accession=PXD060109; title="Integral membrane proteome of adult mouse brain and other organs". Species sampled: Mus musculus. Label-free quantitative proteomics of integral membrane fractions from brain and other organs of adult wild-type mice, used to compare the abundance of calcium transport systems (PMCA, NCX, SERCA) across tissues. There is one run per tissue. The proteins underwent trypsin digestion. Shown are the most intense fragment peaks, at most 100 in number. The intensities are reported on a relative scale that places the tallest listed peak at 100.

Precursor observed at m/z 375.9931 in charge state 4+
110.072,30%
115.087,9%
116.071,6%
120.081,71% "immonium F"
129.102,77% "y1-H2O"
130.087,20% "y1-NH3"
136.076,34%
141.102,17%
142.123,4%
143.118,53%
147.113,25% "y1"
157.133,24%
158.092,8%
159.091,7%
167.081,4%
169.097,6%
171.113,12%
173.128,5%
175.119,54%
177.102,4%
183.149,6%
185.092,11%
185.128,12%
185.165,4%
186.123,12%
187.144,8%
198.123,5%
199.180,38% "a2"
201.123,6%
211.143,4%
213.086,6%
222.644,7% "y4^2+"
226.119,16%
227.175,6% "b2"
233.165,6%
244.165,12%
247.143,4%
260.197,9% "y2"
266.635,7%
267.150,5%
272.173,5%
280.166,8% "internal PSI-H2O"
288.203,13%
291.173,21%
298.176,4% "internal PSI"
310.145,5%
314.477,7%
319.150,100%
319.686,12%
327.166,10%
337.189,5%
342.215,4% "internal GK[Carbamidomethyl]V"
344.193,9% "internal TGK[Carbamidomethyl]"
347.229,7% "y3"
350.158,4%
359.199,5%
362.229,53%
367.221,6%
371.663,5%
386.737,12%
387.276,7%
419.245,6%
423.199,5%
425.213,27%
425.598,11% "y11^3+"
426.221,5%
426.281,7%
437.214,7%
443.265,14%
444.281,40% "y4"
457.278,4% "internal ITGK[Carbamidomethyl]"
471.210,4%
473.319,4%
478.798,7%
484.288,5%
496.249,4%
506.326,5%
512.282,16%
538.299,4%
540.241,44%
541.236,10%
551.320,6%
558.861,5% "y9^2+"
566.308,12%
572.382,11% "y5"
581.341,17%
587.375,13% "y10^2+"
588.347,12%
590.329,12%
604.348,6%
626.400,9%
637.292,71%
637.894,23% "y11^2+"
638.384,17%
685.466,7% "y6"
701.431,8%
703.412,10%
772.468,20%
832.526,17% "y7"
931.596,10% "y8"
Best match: IITGK[Carbamidomethyl]VFIKPSIK
Est. probability: 85%
PTMs: carbamidomethylation on K5
Intensity explained: 29%
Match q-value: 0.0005
Precursor neutral mass: 1499.943 Da
Residues whose order the peaks leave open: none